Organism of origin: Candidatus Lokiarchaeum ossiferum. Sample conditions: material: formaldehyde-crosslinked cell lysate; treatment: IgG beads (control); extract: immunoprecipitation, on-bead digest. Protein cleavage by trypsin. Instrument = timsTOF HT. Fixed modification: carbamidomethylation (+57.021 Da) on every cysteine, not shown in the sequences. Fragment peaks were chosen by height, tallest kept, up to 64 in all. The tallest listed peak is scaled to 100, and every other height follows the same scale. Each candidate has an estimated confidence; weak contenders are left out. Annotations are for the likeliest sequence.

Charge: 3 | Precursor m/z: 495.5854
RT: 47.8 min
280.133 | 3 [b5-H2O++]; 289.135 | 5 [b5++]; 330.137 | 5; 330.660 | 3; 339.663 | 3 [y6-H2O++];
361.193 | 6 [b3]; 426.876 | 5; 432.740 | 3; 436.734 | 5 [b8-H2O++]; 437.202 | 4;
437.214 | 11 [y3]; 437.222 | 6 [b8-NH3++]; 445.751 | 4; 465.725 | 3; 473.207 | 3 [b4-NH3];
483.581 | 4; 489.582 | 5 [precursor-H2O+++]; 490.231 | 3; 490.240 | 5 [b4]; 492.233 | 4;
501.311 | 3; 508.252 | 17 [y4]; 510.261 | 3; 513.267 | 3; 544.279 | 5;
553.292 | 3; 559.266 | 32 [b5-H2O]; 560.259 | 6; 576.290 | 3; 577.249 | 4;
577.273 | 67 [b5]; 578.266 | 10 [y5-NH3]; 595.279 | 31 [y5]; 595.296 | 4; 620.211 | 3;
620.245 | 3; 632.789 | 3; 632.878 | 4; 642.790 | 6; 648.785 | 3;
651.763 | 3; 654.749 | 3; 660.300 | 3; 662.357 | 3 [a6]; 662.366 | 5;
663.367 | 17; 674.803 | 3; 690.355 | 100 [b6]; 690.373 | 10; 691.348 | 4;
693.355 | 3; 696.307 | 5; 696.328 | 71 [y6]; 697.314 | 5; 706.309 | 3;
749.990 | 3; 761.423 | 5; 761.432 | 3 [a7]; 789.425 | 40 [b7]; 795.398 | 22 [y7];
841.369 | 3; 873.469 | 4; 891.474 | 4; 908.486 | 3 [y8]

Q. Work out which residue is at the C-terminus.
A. The residue is arginine (R).

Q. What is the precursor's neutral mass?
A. 1483.734 Da; that is (m/z − 1.00728) times 3.

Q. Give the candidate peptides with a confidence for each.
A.
- RGFESIVTSAFDR (confidence 99%)

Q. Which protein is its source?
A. NAD(P)H-quinone oxidoreductase subunit I, chloroplastic (NEF87_001209, A0ABY6HR14), residues 172 to 184.

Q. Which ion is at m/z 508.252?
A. mz=508.252; ion=y4; description=the last 4 residues (AFDR), charge 1+